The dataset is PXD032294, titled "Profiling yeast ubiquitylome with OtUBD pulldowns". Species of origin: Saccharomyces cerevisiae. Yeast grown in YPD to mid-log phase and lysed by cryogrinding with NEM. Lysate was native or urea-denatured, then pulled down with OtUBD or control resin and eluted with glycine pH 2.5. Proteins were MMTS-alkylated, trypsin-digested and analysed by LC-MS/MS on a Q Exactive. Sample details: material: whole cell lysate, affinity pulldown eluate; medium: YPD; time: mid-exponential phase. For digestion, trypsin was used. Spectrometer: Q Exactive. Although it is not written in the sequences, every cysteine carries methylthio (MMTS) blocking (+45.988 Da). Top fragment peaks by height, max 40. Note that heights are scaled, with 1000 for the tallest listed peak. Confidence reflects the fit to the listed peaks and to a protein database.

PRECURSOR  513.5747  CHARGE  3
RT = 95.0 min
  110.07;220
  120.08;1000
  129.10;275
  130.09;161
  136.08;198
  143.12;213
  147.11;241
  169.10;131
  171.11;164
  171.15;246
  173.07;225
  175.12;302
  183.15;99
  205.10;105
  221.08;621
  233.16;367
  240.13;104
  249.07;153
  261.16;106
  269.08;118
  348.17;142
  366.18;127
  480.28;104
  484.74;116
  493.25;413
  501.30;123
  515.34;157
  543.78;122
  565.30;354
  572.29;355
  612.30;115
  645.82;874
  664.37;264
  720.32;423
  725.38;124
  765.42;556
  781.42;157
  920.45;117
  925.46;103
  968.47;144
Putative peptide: VCFGTPEEDALRR
P(correct): 99%
Other contenders: -
Mods: only the fixed ones | Calculated monoisotopic mass: 1537.7017 Da | Error: +0.3 ppm | Explained intensity: 48% | Cleavages seen: 7 of 12 | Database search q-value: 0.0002
Fragment assignments: 120.08 immonium F, 175.12 y1+, 205.10 int. FG, 221.08 a2+, 249.07 b2+, 484.74 y8-NH3++, 493.25 y8++, 515.34 y4+, 543.78 y9++, 572.29 y10++, 645.82 y11++, 720.32 y12++, 968.47 y8-NH3+